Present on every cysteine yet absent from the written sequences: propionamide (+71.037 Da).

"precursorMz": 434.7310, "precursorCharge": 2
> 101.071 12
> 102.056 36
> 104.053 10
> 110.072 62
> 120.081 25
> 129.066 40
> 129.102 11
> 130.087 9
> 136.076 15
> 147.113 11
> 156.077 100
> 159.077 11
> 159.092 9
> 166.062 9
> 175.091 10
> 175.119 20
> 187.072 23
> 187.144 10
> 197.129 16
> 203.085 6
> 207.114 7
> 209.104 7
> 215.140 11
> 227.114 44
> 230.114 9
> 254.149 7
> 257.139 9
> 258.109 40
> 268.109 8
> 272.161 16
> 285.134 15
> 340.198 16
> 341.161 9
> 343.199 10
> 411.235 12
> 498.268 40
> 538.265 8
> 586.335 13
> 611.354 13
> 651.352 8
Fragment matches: imm. Q = 101.071, a1 = 102.056, y1 = 175.119, a2 = 230.114, b2 = 258.109, y5 = 611.354
Peptide: EQPEPLR
Conf.: unlikely
Neutral mass: 867.447 Da

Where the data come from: The digesting enzyme was trypsin. Mass spectrometer used: Q Exactive.